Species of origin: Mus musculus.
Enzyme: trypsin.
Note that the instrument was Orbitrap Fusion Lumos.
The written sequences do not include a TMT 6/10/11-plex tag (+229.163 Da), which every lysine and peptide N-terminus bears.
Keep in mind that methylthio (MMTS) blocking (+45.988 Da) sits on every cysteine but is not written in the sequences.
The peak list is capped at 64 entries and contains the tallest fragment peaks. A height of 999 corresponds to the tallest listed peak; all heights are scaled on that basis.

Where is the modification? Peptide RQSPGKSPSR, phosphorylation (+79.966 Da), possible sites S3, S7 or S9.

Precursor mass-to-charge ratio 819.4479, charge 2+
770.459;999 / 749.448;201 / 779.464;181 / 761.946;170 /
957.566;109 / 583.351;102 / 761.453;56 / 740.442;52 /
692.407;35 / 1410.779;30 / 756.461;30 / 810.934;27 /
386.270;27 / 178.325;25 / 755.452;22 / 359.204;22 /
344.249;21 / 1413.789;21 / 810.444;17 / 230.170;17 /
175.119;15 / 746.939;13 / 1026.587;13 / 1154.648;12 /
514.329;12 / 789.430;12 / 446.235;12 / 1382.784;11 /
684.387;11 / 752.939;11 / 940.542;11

The site is S3, that is, RQS[Phospho]PGKSPSR. Placement on S3 fits y4 at 446.235 and y7 at 957.566; placement on S7 does not. Placement on S3 fits y3 at 359.204, y4 at 446.235 and y7 at 957.566; placement on S9 does not.

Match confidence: 0.99
Fragment ions: 175.119 y1, 230.170 tag ion, 359.204 y3, 386.270 b1, 446.235 y4, 514.329 b2, 583.351 b3-H3PO4, 770.459 precursor-H3PO4++, 810.444 precursor-H2O++, 810.934 precursor-NH3++, 940.542 y7-NH3, 957.566 y7, 1026.587 y8-H3PO4, 1154.648 y9-H3PO4